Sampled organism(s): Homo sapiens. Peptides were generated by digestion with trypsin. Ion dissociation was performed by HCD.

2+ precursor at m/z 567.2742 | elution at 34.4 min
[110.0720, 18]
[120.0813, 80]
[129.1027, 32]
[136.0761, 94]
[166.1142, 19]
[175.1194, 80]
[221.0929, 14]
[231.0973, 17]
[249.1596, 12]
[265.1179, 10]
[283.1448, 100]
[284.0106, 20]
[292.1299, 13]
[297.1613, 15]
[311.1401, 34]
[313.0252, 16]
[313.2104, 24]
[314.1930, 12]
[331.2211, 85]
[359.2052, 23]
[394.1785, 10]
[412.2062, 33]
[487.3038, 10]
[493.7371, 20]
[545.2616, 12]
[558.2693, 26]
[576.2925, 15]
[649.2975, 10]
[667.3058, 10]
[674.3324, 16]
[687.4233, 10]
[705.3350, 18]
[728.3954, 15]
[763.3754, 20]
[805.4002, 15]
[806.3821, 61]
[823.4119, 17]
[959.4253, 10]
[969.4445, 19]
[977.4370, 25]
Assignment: FYTEFDRR
Probability correct: 99%
Modified residues: none
Elemental formula: C52H72N14O15
Precursor mass error: +3.3 ppm
Precursor neutral mass: 1132.534 Da
Residues the ladder does not order: T3-E4, F5-D6
Fragment ions: a2+ 283.1448; Y immonium 136.0761; y2+ 331.2211; F immonium 120.0813; y1+ 175.1194; y6-NH3+ 806.3821; b2+ 311.1401; y6++ 412.2062; precursor-H2O++ 558.2693; y2-H2O+ 313.2104; y7++ 493.7371; y7-NH3+ 969.4445; y5-NH3+ 705.3350; y6+ 823.4119; int. TE 231.0973; y4-NH3+ 576.2925; y6-H2O+ 805.4002; y4++ 297.1613; y2-NH3+ 314.1930; b7+ 959.4253; b3-H2O+ 394.1785; int. YT 265.1179